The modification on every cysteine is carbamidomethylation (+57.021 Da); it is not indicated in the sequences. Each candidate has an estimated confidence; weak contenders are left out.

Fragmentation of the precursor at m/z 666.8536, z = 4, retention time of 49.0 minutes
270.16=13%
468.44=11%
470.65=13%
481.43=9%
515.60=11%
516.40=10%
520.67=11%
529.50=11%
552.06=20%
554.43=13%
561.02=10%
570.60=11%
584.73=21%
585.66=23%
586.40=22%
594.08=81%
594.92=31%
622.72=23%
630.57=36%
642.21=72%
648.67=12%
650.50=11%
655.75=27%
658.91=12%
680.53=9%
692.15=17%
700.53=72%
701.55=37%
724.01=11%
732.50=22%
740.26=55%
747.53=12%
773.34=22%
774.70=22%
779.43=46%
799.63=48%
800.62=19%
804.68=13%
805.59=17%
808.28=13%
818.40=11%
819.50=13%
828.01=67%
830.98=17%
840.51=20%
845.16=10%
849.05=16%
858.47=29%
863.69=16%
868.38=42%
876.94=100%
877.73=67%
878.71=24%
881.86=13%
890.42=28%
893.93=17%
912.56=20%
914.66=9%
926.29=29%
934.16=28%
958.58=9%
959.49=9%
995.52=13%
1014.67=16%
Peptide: DYIDHVSQVEPVDGVVLVDPELVK
Confidence: probable, 90%
Runners-up: n/a
Molecular formula: C120H190N28O40
Error: +6.0 ppm
Matched intensity: 36%
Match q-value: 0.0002
Stretches of unproven order: D1-Q8, P11-V12, D13-V16, P20-K24
Peaks accounted for:
529.50: b9++
585.66: y5
594.08: b10++
642.21: y12++
700.53: y6
701.55: y6 iso1
740.26: y14++
799.63: y7
800.62: y7 iso1
804.68: y15++
876.94: b16++
912.56: y8
958.58: b8

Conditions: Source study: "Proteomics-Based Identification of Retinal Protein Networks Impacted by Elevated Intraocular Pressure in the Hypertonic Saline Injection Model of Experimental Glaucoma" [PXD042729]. The specimen is from Rattus norvegicus. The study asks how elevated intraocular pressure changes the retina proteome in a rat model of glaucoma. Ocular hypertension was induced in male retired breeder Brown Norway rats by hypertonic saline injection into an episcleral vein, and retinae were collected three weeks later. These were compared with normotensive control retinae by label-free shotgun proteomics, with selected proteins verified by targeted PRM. Retinal protein extraction, reduction, alkylation and trypsin digestion; nanoLC on a 15 cm EASY-Spray PepMap C18 column with a 2 h gradient; data-dependent CID MS/MS on an LTQ Orbitrap Velos Pro; two technical repeats per sample. Sample conditions: strain: Brown Norway; material: retina. Cleaved with trypsin. Instrument: LTQ Orbitrap Velos. Fragments were measured at unit resolution, so match them within 0.5 m/z.